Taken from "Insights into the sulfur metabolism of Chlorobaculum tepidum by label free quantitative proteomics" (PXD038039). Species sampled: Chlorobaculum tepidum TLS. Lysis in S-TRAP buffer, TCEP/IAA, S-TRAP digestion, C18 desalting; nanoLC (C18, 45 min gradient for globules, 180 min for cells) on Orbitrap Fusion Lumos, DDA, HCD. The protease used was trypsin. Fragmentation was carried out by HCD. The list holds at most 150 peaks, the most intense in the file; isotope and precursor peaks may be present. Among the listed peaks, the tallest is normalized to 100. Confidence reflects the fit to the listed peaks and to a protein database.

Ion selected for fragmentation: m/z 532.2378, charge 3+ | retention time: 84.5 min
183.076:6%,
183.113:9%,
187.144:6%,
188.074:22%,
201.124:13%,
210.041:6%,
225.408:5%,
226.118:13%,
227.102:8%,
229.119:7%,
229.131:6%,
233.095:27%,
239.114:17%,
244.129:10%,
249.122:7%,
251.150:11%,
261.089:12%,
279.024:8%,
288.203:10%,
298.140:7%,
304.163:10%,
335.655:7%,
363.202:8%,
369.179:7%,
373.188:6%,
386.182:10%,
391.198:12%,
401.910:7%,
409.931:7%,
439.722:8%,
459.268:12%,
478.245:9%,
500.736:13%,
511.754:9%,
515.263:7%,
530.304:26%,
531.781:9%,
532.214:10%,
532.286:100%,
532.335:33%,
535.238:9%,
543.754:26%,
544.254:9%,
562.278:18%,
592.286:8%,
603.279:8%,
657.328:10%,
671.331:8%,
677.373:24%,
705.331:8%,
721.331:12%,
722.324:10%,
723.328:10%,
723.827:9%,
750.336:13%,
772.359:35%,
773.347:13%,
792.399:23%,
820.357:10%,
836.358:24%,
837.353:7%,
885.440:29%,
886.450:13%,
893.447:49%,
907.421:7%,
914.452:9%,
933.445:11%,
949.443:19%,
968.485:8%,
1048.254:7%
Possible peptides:
1) MEFTHLDENGM(ox)VR | firm, 99%
Modifications: oxidation on M11; Calculated monoisotopic mass: 1593.6916 Da; Share of listed intensity explained: 26%; Organism: Chlorobaculum tepidum; Neutral mass: 1593.692 Da
Fragment assignments: 233.10 [a2]; 261.09 [b2]; 478.25 [y4]; 511.75 [y9-CH4SO(2+)]; 535.24 [y9-NH3(2+)]; 543.75 [y9(2+)]; 544.25 [y9(2+) iso1]; 592.29 [y5]; 657.33 [y6-CH4SO]; 721.33 [y6]; 772.36 [y7-CH4SO]; 836.36 [y7]; 885.44 [y8-CH4SO]; 886.45 [y8-CH4SO iso1]; 949.44 [y8]